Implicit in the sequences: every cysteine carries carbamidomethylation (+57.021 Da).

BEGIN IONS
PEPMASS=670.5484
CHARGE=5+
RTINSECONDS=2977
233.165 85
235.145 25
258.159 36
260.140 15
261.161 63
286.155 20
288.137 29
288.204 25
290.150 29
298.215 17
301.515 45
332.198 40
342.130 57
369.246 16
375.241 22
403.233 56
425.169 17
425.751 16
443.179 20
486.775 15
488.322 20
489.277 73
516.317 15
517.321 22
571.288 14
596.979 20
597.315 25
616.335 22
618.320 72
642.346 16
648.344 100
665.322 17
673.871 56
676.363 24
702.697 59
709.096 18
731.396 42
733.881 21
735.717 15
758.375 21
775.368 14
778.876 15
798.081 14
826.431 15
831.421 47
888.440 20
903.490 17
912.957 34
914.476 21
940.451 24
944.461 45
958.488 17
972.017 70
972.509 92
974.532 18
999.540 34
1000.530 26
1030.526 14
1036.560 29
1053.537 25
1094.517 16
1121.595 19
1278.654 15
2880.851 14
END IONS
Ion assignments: 233.165 (a2); 261.161 (b2); 290.150 (internal-FAA); 332.198 (b3); 342.130 (internal-PDE); 375.241 (a4); 403.233 (b4); 425.751 (y7(2+)); 443.179 (internal-PDET); 488.322 (a5); 516.317 (b5); 596.979 (y16(3+)); 597.315 (y16(3+)+i); 648.344 (y18(3+)); 676.363 (y12(2+)); 702.697 (y19(3+)); 733.881 (y13(2+)); 735.717 (y20(3+)); 826.431 (y15(2+)); 831.421 (y22(3+)); 914.476 (y17-H2O(2+)); 958.488 (b9); 972.017 (y18(2+)); 1036.560 (y9); 1053.537 (y19(2+))
Interpretation: LFAALPDETWVYPGHGKDTTLGEERPHLAK
Conf.: 99%
Modifications: none; Elemental formula: C153H230N40O45; Monoisotopic mass: 3347.6939 Da; Error: +3.5 ppm; Intensity explained: 46%; Cleavages seen: 15 of 29; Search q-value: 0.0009; Measured neutral mass: 3347.706 Da; Residues the ladder does not order: L1-F2, P6-E8, P13-G14, G16-K17, T19-L21, G22-E23, E24-K30
Further peaks fit a co-eluting peptide: ALYAEDPKFATALEGSGLR [z=3] - 288.204 (y2); 489.277 (y5); 618.320 (y6); 888.440 (b8); 903.490 (y9); 974.532 (y10); 1121.595 (y11)

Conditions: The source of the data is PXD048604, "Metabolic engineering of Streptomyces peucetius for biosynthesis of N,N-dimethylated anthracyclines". The sample was sourced from Streptomyces peucetius subsp. caesius. The protease here was trypsin. These are HCD spectra acquired on Q Exactive HF.